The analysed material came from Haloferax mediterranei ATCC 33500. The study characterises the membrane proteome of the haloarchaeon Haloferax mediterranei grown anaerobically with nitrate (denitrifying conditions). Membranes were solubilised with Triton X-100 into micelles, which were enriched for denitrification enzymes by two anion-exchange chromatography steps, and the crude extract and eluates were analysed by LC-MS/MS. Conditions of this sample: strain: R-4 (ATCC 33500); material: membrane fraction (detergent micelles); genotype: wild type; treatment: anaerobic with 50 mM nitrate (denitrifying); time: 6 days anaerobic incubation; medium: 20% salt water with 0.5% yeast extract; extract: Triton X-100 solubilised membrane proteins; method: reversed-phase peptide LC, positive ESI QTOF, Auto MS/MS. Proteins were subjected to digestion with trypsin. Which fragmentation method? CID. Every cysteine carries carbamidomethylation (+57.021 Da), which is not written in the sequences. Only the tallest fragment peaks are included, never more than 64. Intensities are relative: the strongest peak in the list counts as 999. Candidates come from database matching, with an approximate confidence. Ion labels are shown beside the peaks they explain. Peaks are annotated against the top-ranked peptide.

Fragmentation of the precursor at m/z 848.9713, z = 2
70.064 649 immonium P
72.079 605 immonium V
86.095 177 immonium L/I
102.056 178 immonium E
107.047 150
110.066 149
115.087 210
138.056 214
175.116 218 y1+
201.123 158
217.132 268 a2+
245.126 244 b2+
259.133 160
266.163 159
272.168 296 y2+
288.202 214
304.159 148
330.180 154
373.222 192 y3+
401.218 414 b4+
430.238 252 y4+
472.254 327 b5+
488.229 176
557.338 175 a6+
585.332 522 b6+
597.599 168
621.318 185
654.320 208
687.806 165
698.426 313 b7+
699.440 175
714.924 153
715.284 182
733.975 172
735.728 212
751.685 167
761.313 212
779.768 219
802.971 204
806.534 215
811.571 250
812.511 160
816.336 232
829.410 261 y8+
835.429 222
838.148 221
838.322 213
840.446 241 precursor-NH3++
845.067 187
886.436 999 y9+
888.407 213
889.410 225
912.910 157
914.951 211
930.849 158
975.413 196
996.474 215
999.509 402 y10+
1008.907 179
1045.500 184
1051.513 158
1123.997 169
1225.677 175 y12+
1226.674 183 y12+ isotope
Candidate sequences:
#1 PFGVALLIGGVENGTPR (near certain, 99%)
Modified residues: none
Molecular formula: C77H125N21O22
Theoretical neutral mass: 1695.9308 Da
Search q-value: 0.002
Source protein: Proteasome subunit alpha (psmA, I3R3K5)
Protein's organism: Haloferax mediterranei
Neutral mass: 1695.928 Da
Residues whose order the peaks leave open: P1-F2, G3-V4, G10-N13